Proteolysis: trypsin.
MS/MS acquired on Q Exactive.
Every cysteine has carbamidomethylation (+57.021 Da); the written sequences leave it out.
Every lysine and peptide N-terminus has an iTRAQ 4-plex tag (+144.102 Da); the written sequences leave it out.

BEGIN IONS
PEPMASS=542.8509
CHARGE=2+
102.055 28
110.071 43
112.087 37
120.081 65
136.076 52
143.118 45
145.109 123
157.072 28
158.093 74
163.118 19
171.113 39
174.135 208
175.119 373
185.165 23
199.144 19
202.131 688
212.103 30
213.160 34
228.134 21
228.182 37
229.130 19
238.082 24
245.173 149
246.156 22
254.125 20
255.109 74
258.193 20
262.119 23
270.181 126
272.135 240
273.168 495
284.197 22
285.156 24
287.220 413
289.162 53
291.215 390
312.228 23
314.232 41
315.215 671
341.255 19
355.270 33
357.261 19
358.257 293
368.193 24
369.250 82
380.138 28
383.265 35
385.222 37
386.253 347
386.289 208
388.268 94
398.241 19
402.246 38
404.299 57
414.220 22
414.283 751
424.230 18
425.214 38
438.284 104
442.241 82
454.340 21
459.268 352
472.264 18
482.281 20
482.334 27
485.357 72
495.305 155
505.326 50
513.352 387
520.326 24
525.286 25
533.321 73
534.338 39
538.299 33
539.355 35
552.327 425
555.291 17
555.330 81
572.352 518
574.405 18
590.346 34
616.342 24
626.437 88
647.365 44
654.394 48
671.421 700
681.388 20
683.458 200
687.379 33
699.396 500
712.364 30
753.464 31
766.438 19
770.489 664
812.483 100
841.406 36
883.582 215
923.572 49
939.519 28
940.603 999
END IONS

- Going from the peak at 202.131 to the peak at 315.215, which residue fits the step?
  The match is leucine or isoleucine (L/I): gap 113.084, residue mass 113.084.

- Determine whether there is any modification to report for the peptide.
  No modification to report.

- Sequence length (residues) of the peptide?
  It contains 9 residues.

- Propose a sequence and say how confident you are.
  1. GIVVLGINR (confidence 99%)

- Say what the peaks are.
  175.119 y(1) +R; 289.162 y(2) +N; 402.246 y(3) +I; 459.268 y(4) +G; 572.352 y(5) +L; 671.421 y(6) +V; 770.489 y(7) +V; 202.131 b(1) +G; 315.215 b(2) +I; 414.283 b(3) +V; 513.352 b(4) +V; 626.437 b(5) +L; 683.458 b(6) +G; 158.093 y(1)-NH3; 272.135 y(2)-NH3; 385.222 y(3)-NH3; 442.241 y(4)-NH3; 555.330 y(5)-NH3; 654.394 y(6)-NH3; 753.464 y(7)-NH3; 174.135 a(1); 287.220 a(2); 386.289 a(3); 485.357 a(4); 534.338 p-NH3 2+; 143.118 internal LG-CO; 171.113 internal LG; 185.165 internal IV-CO; 199.144 internal VV; 213.160 internal IV; 228.134 internal IN; 270.181 internal VLG; 284.197 internal LGI; 285.156 internal GIN; 312.228 internal IVV; 369.250 internal VVLG; 383.265 internal VLGI; 398.241 internal LGIN; 112.087 imm(R-NH3); 145.109 whole tag

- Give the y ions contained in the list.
  y1, y2, y3, y4, y5, y6 and y7.

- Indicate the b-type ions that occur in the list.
  b1, b2, b3, b4, b5 and b6.

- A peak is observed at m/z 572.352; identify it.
  Ion: y(5). m/z: 572.352. Corresponds to the last 5 residues (LGINR), charge 1+.

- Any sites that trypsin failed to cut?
  There are none.